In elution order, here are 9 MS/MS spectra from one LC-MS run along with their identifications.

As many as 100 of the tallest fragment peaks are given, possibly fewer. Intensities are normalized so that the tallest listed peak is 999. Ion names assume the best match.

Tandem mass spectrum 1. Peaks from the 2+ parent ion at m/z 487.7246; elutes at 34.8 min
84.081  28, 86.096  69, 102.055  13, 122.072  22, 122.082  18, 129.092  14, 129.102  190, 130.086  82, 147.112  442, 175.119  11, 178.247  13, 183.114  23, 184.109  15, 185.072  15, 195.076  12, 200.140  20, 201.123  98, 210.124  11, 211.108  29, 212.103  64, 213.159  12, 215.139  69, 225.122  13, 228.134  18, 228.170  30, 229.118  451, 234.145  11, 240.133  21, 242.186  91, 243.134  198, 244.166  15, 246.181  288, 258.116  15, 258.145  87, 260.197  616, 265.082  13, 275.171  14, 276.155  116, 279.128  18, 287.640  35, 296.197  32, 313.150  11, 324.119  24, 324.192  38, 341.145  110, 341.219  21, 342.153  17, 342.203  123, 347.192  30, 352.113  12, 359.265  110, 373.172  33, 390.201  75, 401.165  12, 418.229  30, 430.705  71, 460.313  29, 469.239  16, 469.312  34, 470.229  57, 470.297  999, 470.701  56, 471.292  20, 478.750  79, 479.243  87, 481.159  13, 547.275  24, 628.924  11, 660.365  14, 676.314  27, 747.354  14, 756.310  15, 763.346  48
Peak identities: imm K-NH3 at 84.081 | imm E at 102.055 | y1-H2O at 129.102 | y1-NH3 at 130.086 | y1 at 147.112 | a2 at 184.109 | b2-NH3 at 195.076 | b2 at 212.103 | y2-H2O at 258.145 | y2 at 276.155 | y3 at 347.192 | y7-H2O 2+ at 373.172 | y4 at 418.229 | y8 2+ at 430.705 | y5 at 547.275 | y6 at 676.314 | y7 at 763.346
Leading candidate: NPSEEAAEK (prob. 0.99)
Precursor error: -0.6 ppm; Backbone bonds with an ion: 8 of 8; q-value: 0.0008; Observed mass: 973.435 Da; Order taken from the database: none

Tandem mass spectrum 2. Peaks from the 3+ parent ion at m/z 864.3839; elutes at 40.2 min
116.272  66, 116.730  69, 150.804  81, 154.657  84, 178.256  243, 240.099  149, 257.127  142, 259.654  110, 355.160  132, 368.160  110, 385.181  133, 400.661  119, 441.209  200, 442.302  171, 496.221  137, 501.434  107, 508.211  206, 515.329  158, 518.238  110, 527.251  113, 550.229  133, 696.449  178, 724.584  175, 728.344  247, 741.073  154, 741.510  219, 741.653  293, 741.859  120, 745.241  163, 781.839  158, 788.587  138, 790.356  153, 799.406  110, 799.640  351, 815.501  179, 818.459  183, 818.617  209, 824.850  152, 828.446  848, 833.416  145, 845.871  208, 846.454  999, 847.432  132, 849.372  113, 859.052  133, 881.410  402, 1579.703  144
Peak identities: b2-NH3 at 240.099 | b2 at 257.127 | internal QPE at 355.160 | b3-NH3 at 368.160 | b3 at 385.181 | y7 2+ at 441.209 | b4-NH3 at 496.221 | y4 at 527.251 | y13-NH3 2+ at 781.839 | y13 2+ at 790.356 | y14-NH3 2+ at 845.871 | y7 at 881.410 | y13 at 1579.703
Leading candidate: QQQQQQDQPEQSEQPEQHQDK (prob. 0.90)
Precursor error: +0.7 ppm; Backbone bonds with an ion: 5 of 20; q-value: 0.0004; Observed mass: 2590.130 Da; Order taken from the database: Q4-Q8, P9-Q14, P15-Q17, H18-K21

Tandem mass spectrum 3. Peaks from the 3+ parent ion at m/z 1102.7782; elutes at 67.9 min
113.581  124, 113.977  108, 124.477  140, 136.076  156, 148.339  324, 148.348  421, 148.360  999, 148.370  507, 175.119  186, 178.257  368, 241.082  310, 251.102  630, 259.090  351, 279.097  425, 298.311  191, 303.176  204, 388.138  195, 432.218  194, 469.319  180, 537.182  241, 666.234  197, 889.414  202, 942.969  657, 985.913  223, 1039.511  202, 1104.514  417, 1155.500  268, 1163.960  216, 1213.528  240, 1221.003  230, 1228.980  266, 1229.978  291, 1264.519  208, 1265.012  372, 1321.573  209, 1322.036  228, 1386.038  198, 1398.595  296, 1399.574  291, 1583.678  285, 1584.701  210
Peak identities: imm Y at 136.076 | y1 at 175.119 | a2 at 251.102 | b2 at 279.097 | y2 at 303.176 | internal EEE at 388.138 | y3 at 432.218 | b4 at 537.182 | b5 at 666.234 | y7 at 889.414 | y17 2+ at 985.913 | y9 at 1155.500 | y21 2+ at 1228.980 | y22 2+ at 1264.519 | y22 2+ isotope at 1265.012 | y12 at 1398.595 | y14 at 1583.678
Leading candidate: DYEEELANDQEEEEGQGEGHENQSQEQR (prob. 0.90)
Precursor error: +0.8 ppm; Backbone bonds with an ion: 13 of 27; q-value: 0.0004; Observed mass: 3305.313 Da; Order taken from the database: D1-Y2, N8-E11, G15-Q16, G17-G19, H20-E21, N22-Q25

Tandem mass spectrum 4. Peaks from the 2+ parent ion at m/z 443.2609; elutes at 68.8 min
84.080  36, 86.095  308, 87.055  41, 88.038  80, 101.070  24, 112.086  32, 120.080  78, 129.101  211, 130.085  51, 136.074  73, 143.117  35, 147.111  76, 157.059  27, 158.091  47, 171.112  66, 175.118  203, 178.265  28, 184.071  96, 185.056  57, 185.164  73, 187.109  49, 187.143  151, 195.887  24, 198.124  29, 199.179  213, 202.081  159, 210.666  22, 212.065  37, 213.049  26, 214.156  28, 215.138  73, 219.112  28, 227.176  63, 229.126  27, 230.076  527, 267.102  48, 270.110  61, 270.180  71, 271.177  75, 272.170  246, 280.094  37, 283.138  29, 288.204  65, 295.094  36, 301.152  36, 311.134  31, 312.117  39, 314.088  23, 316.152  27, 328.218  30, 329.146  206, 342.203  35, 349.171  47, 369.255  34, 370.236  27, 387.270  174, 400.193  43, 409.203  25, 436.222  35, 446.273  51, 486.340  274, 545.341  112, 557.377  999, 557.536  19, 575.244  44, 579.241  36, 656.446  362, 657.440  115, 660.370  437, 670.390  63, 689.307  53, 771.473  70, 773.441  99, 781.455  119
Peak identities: imm L/I at 86.095 | a1 at 87.055 | imm D at 88.038 | imm R-NH3 at 112.086 | internal VA-CO at 143.117 | y1-NH3 at 158.091 | internal VA at 171.112 | y1 at 175.118 | a2 at 202.081 | b2-H2O at 212.065 | b2-NH3 at 213.049 | b2 at 230.076 | internal VAV at 270.180 | y2-NH3 at 271.177 | y2 at 288.204 | a3 at 301.152 | b3-H2O at 311.134 | b3-NH3 at 312.117 | b3 at 329.146 | y3 at 387.270 | y4 at 486.340 | y5 at 557.377 | y6 at 656.446 | y7 at 771.473
Leading candidate: NDVAVVLR (prob. 0.99)
Precursor error: -0.8 ppm; Backbone bonds with an ion: 7 of 7; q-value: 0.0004; Observed mass: 884.507 Da; Order taken from the database: none

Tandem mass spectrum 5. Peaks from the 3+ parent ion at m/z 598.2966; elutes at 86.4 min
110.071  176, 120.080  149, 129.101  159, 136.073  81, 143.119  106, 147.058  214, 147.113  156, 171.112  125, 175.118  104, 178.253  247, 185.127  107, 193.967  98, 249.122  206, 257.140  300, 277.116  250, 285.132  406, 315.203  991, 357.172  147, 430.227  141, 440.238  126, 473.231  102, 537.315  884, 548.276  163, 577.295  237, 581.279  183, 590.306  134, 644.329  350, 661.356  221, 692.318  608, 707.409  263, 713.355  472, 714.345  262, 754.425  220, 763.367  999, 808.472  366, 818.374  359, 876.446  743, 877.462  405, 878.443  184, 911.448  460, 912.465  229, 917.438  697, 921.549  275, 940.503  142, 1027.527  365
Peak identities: imm F at 120.080 | y1-H2O at 129.101 | y1 at 147.113 | y3 at 315.203 | y4 at 430.227 | y5 at 577.295 | b6 at 644.329 | y6 at 692.318 | y7 at 763.367 | b7 at 818.374 | y8 at 876.446 | b8 at 917.438
Leading candidate: KATVDEC[+71.0371]VLADFDPAK (prob. 0.90)
Observed mass: 1791.868 Da

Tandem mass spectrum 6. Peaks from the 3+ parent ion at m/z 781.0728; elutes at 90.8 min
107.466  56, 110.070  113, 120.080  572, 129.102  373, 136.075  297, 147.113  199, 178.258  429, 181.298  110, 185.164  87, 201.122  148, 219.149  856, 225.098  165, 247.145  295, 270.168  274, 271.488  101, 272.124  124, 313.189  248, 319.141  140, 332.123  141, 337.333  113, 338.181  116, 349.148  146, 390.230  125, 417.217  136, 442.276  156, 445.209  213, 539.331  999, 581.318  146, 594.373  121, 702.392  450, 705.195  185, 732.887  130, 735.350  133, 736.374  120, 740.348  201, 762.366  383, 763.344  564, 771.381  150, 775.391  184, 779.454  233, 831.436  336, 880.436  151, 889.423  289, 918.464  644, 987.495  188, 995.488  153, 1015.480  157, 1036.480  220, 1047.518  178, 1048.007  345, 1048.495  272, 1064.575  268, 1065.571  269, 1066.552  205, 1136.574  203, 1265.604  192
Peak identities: imm H at 110.070 | imm F at 120.080 | y1-H2O at 129.102 | y1 at 147.113 | b7 2+ at 390.230 | y7 2+ at 445.209 | b5 at 594.373 | parent-NH3 3+ at 775.391 | b7 at 779.454 | y7 at 889.423 | y8 at 1036.480 | b18 2+ at 1047.518 | b10 at 1064.575 | b10 isotope at 1065.571
Leading candidate: RNIPINAIGDLQFHFQDNTK (prob. 0.90)
Precursor error: -0.4 ppm; Backbone bonds with an ion: 7 of 19; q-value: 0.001; Observed mass: 2340.197 Da; Order taken from the database: R1-I5, N6-A7, I8-D10, L11-Q12, H14-N18

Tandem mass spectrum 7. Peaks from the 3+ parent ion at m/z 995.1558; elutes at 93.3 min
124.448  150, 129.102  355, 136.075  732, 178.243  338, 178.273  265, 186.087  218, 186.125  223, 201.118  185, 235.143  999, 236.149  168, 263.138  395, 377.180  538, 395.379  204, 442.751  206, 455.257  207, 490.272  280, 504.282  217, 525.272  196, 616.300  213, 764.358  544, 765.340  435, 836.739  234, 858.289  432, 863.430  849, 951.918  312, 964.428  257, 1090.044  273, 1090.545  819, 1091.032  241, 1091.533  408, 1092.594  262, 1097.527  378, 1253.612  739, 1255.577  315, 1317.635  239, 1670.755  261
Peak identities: y1-H2O at 129.102 | imm Y at 136.075 | internal NA at 186.087 | internal GK at 186.125 | a2 at 235.143 | b2 at 263.138 | b3 at 377.180 | y4 at 504.282 | y5-NH3 at 616.300 | y6 at 764.358 | y7 at 863.430 | y19 2+ at 1090.044 | y9 at 1090.545 | y10 at 1253.612
Leading candidate: YVNAATGKPAPMISDDVYNIVMENKDK (prob. 0.90)
Precursor error: -0.4 ppm; Backbone bonds with an ion: 8 of 26; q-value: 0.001; Observed mass: 2982.446 Da; Order taken from the database: Y1-V2, A4-K8, P9-V17, N19-I20, M22-E23, N24-K27

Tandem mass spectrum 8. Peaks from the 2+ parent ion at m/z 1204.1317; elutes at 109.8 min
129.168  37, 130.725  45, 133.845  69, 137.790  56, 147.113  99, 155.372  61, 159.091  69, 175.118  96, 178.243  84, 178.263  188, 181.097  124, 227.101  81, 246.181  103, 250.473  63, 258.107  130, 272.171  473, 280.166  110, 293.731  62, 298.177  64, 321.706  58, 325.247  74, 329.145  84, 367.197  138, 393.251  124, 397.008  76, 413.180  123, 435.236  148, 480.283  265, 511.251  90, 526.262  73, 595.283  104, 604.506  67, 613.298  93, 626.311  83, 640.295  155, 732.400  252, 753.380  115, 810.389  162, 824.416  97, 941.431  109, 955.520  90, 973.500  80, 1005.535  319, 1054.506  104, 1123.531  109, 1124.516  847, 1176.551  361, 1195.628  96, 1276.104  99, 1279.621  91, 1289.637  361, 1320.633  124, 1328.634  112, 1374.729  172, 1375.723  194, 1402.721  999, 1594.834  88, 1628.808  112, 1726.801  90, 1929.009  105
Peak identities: y1 at 147.113 | imm W at 159.091 | y2 at 246.181 | y3 at 393.251 | internal PEW at 413.180 | y4 at 480.283 | internal IPEW at 526.262 | internal PEWLS at 613.298 | b6 at 732.400 | y8 at 1005.535 | b10 at 1176.551 | parent-NH3 2+ at 1195.628 | b11 at 1289.637 | a12 at 1374.729 | a12 isotope at 1375.723 | b12 at 1402.721 | b14 at 1628.808
Leading candidate: RVFITDEAEDLIPEWLSFVK (prob. 0.90)
Precursor error: +0.7 ppm; Backbone bonds with an ion: 9 of 19; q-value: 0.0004; Observed mass: 2406.249 Da; Order taken from the database: R1-D6, E7-D10, P13-E14, W15-L16

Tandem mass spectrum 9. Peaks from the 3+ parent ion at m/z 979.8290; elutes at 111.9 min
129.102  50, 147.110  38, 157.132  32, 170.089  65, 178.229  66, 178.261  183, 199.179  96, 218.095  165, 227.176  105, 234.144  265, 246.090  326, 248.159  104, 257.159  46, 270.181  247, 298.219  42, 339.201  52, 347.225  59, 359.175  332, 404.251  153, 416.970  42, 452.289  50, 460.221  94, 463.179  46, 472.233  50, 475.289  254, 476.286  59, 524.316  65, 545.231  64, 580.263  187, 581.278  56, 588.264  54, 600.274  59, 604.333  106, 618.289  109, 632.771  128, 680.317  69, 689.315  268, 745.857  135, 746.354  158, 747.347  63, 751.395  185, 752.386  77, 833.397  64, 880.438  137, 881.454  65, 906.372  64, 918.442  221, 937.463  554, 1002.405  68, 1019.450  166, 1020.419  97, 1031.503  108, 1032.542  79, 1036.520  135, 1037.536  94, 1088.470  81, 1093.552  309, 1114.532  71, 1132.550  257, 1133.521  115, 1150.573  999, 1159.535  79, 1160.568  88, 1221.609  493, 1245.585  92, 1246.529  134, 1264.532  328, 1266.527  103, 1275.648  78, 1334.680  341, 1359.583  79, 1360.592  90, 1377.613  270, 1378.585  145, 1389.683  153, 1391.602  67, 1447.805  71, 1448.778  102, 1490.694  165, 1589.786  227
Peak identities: y1-H2O at 129.102 | y1 at 147.110 | internal IL-CO at 199.179 | a2 at 218.095 | internal IL at 227.176 | y2 at 234.144 | b2 at 246.090 | y3 at 347.225 | b3 at 359.175 | y4 at 404.251 | b4 at 460.221 | internal GEFE at 463.179 | y5 at 475.289 | b6-H2O at 600.274 | y6 at 604.333 | b6 at 618.289 | y7 at 751.395 | y8 at 880.438 | y9 at 937.463 | b10-NH3 at 1002.405 | b10 at 1019.450 | y10 at 1036.520 | y11 at 1093.552 | y12-H2O at 1132.550 | y12 at 1150.573 | y13 at 1221.609 | b12-H2O at 1246.529 | b12 at 1264.532 | y14 at 1334.680 | b13-H2O at 1359.583 | b13-NH3 at 1360.592 | b13 at 1377.613 | b14 at 1490.694
Leading candidate: NMITGTSQADC[+71.0371]AILIIAGGVGEFEAGISK (prob. 0.90)
Observed mass: 2936.465 Da

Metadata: The sample: organism: Saccharomyces cerevisiae. Digested with trypsin. The method of fragmentation was HCD.